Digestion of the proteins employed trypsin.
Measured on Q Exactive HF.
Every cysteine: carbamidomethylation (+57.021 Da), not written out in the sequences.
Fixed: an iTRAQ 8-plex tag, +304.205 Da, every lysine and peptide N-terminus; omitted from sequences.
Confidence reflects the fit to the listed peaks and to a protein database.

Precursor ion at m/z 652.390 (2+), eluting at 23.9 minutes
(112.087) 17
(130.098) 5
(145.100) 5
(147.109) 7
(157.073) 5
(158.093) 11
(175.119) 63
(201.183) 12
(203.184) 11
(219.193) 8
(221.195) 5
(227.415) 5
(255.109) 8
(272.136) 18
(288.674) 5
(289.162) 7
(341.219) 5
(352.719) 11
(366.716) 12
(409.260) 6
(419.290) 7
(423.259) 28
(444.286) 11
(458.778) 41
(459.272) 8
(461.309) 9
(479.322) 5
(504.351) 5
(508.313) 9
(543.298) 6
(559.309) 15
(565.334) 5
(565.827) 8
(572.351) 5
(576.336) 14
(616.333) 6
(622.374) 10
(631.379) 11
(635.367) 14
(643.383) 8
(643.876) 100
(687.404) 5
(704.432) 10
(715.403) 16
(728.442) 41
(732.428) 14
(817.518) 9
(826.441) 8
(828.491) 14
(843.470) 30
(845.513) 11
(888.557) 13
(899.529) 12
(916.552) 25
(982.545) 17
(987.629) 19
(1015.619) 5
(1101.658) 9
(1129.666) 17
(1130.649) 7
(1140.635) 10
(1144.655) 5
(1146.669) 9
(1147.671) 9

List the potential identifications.
RDGVIAVNR
Posterior probability: 0.99

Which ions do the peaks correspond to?
112.087  immonium R-17
158.093  y1-17
175.119  y1
272.136  y2-17
289.162  y2
341.219  internal-GVIA
366.716  b4(2+)
423.259  b5(2+)
458.778  b6(2+)
459.272  y4
461.309  b1
508.313  b7(2+)
559.309  b2-17
565.334  b8(2+)
572.351  y5
576.336  b2
616.333  b3-17
643.383  precursor-18(2+)
643.876  precursor-17(2+)
704.432  a4
715.403  b4-17
728.442  y7
732.428  b4
817.518  a5
826.441  y8-17
828.491  b5-17
843.470  y8
845.513  b5
888.557  a6
899.529  b6-17
916.552  b6
987.629  a7
1015.619  b7
1129.666  b8

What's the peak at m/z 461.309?
mz=461.309; ion=b1; description=the first residue (R), charge 1+